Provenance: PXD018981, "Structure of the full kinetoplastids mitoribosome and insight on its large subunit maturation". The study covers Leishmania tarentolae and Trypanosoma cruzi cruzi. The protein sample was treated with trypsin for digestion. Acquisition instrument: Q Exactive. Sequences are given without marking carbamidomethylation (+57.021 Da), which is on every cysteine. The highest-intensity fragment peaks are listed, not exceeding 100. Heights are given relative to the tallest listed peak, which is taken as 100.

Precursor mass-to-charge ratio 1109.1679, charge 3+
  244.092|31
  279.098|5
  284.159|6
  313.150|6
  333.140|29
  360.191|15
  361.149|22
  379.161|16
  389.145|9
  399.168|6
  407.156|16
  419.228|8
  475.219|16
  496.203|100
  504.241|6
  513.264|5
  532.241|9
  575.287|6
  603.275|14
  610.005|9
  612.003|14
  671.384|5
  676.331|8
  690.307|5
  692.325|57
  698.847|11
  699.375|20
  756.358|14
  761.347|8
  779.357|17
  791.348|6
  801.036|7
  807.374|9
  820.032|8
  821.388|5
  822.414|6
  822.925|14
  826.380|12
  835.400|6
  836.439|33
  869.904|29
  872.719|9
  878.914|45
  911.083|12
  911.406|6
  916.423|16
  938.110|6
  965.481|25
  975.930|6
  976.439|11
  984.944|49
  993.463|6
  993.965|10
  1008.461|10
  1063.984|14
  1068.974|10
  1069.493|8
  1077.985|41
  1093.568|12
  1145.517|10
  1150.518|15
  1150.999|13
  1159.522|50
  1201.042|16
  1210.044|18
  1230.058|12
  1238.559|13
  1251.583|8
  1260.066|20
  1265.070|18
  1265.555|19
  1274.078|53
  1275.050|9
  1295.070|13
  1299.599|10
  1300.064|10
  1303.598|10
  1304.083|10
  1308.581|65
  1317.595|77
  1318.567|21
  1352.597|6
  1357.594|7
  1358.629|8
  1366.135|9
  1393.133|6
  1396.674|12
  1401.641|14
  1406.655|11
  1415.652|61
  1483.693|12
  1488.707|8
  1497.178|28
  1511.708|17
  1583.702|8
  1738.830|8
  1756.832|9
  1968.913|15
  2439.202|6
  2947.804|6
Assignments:
496.203: y(5)
1317.595: b(24) 2+
1308.581: b(24)-H2O 2+
1415.652: b(26) 2+
692.325: y(7)
1274.078: b(23) 2+
1159.522: b(20) 2+
984.944: b(18) 2+
878.914: b(16) 2+
1077.985: b(19) 2+
836.439: b(7)
244.092: N[Deamidated]GA internal
333.140: y(4)
869.904: b(16)-H2O 2+
1497.178: b(27) 2+
965.481: b(8)
699.375: b(6)
1265.555: b(23)-NH3 2+
1210.044: b(21) 2+
1265.070: b(23)-H2O 2+
779.357: y(8)
1511.708: b(13)
475.219: PVYN[Deamidated] internal
1201.042: b(21)-H2O 2+
407.156: YN[Deamidated]GA internal
1150.518: b(20)-H2O 2+
1968.913: b(18)
360.191: PVY internal
603.275: PVYN[Deamidated]GA internal
756.358: b(13) 2+
1238.559: b(22) 2+
1150.999: b(20)-NH3 2+
1093.568: b(9)
1396.674: b(12)
826.380: b(15)-H2O 2+
1230.058: b(22)-NH3 2+
976.439: b(18)-NH3 2+
698.847: b(12) 2+
1406.655: b(26)-H2O 2+
1068.974: b(19)-H2O 2+
1008.461: y(11)
532.241: PVYN[Deamidated]G internal
1366.135: b(25) 2+
1756.832: b(16)
1738.830: b(16)-H2O
1069.493: b(19)-NH3 2+
761.347: y(8)-H2O
1357.594: y(13)
975.930: b(18)-H2O 2+
284.159: SPV internal
835.400: b(15) 2+
399.168: PDW internal
313.150: GASP internal
279.098: YN[Deamidated] internal
671.384: a(6)
Peptide candidates: {"DSVRQLHEKSTDDTGSPDWYTGASPVYN[Deamidated]GAA": "probable"}
PTMs: deamidation on N28
Elemental formula: C142H209N39O54
Cleavages seen: 18 of 30
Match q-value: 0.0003
Order not fixed by the main ion series: D1-L6, S10-D12, T14-G15, P17-D18, N28-A31